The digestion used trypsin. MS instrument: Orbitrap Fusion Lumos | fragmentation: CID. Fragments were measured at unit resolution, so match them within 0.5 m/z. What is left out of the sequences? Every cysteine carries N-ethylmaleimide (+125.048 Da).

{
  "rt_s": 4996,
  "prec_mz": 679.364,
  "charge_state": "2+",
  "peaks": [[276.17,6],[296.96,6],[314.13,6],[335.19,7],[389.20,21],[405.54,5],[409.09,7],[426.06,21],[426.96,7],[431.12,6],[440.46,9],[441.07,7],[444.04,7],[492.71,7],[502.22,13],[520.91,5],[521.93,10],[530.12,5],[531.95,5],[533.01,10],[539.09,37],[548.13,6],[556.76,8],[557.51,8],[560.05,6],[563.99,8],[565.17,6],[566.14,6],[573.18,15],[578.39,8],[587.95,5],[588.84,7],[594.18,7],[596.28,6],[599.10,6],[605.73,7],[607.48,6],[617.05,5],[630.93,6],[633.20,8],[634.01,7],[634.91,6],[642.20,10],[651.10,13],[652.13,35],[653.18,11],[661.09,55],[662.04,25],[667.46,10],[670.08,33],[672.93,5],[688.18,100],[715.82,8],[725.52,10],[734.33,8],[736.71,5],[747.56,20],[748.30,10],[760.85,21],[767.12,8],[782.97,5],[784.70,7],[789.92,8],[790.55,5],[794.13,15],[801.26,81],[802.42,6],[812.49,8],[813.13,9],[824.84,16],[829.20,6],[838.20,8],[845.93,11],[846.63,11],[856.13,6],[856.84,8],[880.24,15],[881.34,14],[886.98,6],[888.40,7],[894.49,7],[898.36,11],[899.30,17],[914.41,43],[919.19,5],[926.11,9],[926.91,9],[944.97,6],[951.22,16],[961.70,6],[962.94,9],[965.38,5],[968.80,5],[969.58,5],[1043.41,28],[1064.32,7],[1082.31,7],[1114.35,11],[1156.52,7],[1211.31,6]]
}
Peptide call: ENAELIDALIEK (confident, 99%)
Modifications: none | Molecular formula: C59H100N14O22 | Bonds covered: 9 of 11 | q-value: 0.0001
Peak annotations: 688.18: y6, 801.26: y7, 914.41: y8, 539.09: b5-H2O, 652.13: b6-H2O, 1043.41: y9, 426.06: b4-H2O, 389.20: y3, 951.22: b9-H2O, 573.18: y5, 502.22: y4, 1114.35: y10, 642.20: a6, 838.20: b8-H2O, 767.12: b7-H2O, 1082.31: b10, 1064.32: b10-H2O, 444.04: b4, 802.42: y7 iso1, 296.96: b3-H2O